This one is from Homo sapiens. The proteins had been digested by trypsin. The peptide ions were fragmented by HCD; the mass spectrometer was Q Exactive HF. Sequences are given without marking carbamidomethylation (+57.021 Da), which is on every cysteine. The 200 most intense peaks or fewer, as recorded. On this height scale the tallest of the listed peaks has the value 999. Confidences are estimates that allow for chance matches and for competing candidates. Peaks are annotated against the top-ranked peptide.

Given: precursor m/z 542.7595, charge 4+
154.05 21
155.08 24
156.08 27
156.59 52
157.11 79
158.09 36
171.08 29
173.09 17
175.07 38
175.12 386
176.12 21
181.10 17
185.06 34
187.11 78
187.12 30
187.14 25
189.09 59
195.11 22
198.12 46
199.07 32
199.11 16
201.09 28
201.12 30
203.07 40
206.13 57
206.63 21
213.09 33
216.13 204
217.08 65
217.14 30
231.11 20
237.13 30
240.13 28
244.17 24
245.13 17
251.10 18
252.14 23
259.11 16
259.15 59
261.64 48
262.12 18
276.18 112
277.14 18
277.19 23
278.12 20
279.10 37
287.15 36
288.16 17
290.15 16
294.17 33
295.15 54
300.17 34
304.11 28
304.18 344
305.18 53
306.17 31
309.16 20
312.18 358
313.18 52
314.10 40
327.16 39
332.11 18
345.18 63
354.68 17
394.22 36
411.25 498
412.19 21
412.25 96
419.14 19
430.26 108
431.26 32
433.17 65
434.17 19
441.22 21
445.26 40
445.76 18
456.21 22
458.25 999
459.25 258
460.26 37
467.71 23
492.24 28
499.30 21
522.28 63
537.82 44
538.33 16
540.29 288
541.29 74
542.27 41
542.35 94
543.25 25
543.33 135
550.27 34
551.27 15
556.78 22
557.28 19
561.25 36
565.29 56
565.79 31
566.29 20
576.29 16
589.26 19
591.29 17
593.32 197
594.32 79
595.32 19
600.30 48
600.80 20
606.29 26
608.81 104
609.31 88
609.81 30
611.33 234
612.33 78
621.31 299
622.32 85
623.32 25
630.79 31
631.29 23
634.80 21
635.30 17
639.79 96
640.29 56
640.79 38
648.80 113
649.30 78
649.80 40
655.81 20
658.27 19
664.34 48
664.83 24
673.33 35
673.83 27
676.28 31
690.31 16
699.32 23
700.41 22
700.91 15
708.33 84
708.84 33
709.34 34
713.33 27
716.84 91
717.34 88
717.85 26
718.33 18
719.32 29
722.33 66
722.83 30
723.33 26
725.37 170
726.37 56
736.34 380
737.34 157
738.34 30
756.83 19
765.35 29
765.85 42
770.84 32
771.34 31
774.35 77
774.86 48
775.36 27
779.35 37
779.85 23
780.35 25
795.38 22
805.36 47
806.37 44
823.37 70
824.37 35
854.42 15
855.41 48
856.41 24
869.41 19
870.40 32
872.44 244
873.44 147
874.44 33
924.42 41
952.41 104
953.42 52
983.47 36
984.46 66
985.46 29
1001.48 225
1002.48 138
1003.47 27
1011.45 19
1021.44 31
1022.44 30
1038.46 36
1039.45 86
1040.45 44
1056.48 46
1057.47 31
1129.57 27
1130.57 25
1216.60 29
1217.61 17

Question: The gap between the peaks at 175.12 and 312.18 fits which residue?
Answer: They sit 137.06 apart, and that matches histidine (H) (residue mass 137.06).

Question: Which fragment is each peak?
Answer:
  175.12 y1
  312.18 y2
  156.59 y2(2+)
  411.25 y3
  206.13 y3(2+)
  540.29 y4
  611.33 y5
  306.17 y5(2+)
  725.37 y6
  872.44 y7
  1001.48 y8
  1129.57 y9
  565.29 y9(2+)
  1216.60 y10
  608.81 y10(2+)
  673.33 y11(2+)
  716.84 y12(2+)
  774.35 y13(2+)
  304.18 b2
  201.12 b3(2+)
  458.25 b4
  621.31 b5
  736.34 b6
  823.37 b7
  412.19 b7(2+)
  952.41 b8
  1039.45 b9
  648.80 b11(2+)
  722.33 b12(2+)
  779.35 b13(2+)
  157.11 y1-H2O
  158.09 y1-NH3
  294.17 y2-H2O
  295.15 y2-NH3
  394.22 y3-NH3
  522.28 y4-H2O
  261.64 y4-H2O(2+)
  593.32 y5-H2O
  354.68 y6-NH3(2+)
  854.42 y7-H2O
  855.41 y7-NH3
  983.47 y8-H2O
  984.46 y8-NH3
  492.24 y8-H2O(2+)
  556.78 y9-NH3(2+)
  600.30 y10-NH3(2+)
  765.35 y13-H2O(2+)
  765.85 y13-NH3(2+)
  287.15 b2-NH3
  441.22 b4-NH3
  718.33 b6-H2O
  719.32 b6-NH3
  805.36 b7-H2O
  467.71 b8-H2O(2+)
  1021.44 b9-H2O
  639.79 b11-H2O(2+)
  713.33 b12-H2O(2+)
  770.84 b13-NH3(2+)
  276.18 a2
  430.26 a4
  795.38 a7
  924.42 a8
  1011.45 a9
  155.08 int(PG)
  173.09 int(AE-CO)
  175.07 int(DS-CO)
  185.06 int(DS-H2O)
  189.09 int(SE-CO)
  198.12 int(SK-H2O)
  199.07 int(SE-H2O)
  201.09 int(AE)
  203.07 int(DS)
  216.13 int(SK)
  217.08 int(SE)
  217.14 int(FP-CO)
  237.13 int(VH)
  245.13 int(FP)
  251.10 int(YD-CO)
  262.12 int(FN)
  279.10 int(YD)
  304.11 int(SES)
  314.10 int(DSE-H2O)
  327.16 int(ESK-H2O)
  332.11 int(DSE)
  345.18 int(ESK)
  419.14 int(DSES)
  433.17 int(PGYD)
  176.12 y1 M+1
  206.63 y3(2+) M+1
  277.19 a2 M+1
  288.16 b2-NH3 M+1
  305.18 b2 M+1
  313.18 y2 M+1
  412.25 y3 M+1
  431.26 a4 M+1
  434.17 int(PGYD) M+1
  459.25 b4 M+1
  460.26 b4 M+2
  541.29 y4 M+1
  557.28 y9-NH3(2+) M+1
  565.79 y9(2+) M+1
  566.29 y9(2+) M+2
  600.80 y10-NH3(2+) M+1
  609.31 y10(2+) M+1
  609.81 y10(2+) M+2
  612.33 y5 M+1
  622.32 b5 M+1
  623.32 b5 M+2
  640.29 b11-H2O(2+) M+1
  640.79 b11-H2O(2+) M+2
  649.30 b11(2+) M+1
  649.80 b11(2+) M+2
  673.83 y11(2+) M+1
  717.34 y12(2+) M+1
  717.85 y12(2+) M+2
  722.83 b12(2+) M+1
  723.33 b12(2+) M+2
  726.37 y6 M+1
  737.34 b6 M+1
  738.34 b6 M+2
  771.34 b13-NH3(2+) M+1
  774.86 y13(2+) M+1
  775.36 y13(2+) M+2
  779.85 b13(2+) M+1
  824.37 b7 M+1
  856.41 y7-NH3 M+1
  873.44 y7 M+1
  874.44 y7 M+2
  953.42 b8 M+1
  985.46 y8-NH3 M+1
  1002.48 y8 M+1
  1003.47 y8 M+2
  1022.44 b9-H2O M+1
  1040.45 b9 M+1
  1217.61 y10 M+1

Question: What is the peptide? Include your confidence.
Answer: RFPGYDSESKEFNAEVHR
Conf.: very strong, 99%

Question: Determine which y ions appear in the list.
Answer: y1, y2, y3, y4, y5, y6, y7, y8, y9, y10, y11, y12 and y13.

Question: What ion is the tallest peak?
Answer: m/z 458.25 is b4: the first 4 residues (RFPG), charge 1+.